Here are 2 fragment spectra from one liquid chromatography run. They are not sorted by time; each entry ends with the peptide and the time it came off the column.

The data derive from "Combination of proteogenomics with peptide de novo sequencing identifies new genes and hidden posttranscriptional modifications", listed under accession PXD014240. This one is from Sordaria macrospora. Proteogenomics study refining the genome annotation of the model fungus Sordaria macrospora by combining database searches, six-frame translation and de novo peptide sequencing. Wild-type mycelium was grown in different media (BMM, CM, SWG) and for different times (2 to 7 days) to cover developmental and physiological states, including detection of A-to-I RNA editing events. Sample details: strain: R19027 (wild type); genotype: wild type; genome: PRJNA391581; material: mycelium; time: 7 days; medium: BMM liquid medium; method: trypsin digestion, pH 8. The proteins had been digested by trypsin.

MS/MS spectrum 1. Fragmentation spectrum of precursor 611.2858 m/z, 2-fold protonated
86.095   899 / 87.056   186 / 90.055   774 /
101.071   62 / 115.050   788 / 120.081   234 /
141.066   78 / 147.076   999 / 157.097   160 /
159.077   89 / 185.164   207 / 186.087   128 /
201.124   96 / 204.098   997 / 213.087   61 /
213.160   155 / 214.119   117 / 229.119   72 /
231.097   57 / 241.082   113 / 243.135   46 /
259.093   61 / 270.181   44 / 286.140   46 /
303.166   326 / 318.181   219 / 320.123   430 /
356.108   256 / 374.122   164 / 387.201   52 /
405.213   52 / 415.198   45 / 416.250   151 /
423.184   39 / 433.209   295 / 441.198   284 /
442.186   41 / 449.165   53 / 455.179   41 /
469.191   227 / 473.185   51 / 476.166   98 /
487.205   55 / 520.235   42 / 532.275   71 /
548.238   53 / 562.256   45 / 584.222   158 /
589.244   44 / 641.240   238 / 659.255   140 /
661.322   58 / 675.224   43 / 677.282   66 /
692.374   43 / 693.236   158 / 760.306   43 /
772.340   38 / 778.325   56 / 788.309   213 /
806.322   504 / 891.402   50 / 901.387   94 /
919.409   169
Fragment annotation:
m/z 86.095: imm(L/I)
m/z 87.056: internal-GG-CO
m/z 90.055: y1
m/z 115.050: internal-GG
m/z 120.081: imm(F)
m/z 147.076: y2
m/z 157.097: internal-VG
m/z 185.164: internal-LV-CO
m/z 186.087: y3-H2O
m/z 201.124: internal-DI-CO
m/z 204.098: y3
m/z 213.160: internal-LV
m/z 214.119: internal-VGG
m/z 229.119: internal-DI
m/z 231.097: a2
m/z 241.082: b2-H2O
m/z 259.093: b2
m/z 270.181: internal-LVG
m/z 286.140: internal-IDG
m/z 303.166: y4
m/z 318.181: internal-GFL
m/z 320.123: internal-DGF
m/z 356.108: b3-H2O
m/z 374.122: b3
m/z 416.250: y5
m/z 433.209: internal-IDGF
m/z 469.191: b4-H2O
m/z 487.205: b4
m/z 584.222: b5-H2O
m/z 641.240: b6-H2O
m/z 659.255: b6
m/z 778.325: a7
m/z 788.309: b7-H2O
m/z 806.322: b7
m/z 901.387: b8-H2O
m/z 919.409: b8
Proposed sequence: EEDIDGFLVGGA - 99%
RT (min): 80.5

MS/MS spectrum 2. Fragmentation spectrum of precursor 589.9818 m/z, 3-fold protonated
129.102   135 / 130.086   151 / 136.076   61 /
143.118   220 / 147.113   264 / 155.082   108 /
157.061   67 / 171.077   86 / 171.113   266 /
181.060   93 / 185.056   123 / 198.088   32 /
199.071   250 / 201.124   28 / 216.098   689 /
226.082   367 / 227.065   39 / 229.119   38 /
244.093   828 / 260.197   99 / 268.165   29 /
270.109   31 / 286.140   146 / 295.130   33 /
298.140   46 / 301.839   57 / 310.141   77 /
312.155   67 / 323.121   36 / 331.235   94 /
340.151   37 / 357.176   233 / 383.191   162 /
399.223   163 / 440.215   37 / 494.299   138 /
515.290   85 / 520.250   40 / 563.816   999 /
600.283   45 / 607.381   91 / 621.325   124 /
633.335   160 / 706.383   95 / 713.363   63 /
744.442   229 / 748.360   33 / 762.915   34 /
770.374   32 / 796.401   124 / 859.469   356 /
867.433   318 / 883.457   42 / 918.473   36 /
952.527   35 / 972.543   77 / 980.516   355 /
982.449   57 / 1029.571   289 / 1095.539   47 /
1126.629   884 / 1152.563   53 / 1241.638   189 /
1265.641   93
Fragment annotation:
m/z 129.102: y1-H2O
m/z 130.086: y1-NH3
m/z 136.076: imm(Y)
m/z 143.118: internal-IG-CO
m/z 147.113: y1
m/z 155.082: internal-PG
m/z 171.113: internal-IG
m/z 201.124: internal-LD-CO
m/z 216.098: a2
m/z 226.082: b2-H2O
m/z 227.065: b2-NH3
m/z 229.119: internal-LD
m/z 244.093: b2
m/z 260.197: y2
m/z 268.165: internal-PGI
m/z 270.109: internal-DPG
m/z 286.140: internal-GLD
m/z 331.235: y3
m/z 340.151: b3-NH3
m/z 357.176: b3
m/z 383.191: internal-GLDP
m/z 399.223: internal-IGLD
m/z 494.299: y4
m/z 515.290: y9^2
m/z 520.250: internal-PGIDH
m/z 563.816: y10^2
m/z 607.381: y5
m/z 621.325: y11^2
m/z 633.335: internal-PGIDHL
m/z 706.383: y13^2
m/z 744.442: y6
m/z 762.915: y14^2
m/z 859.469: y7
m/z 972.543: y8
m/z 1029.571: y9
m/z 1126.629: y10
m/z 1241.638: y11
Proposed sequence: NEIGLDPGIDHLYAIK - 99%
RT (min): 63.4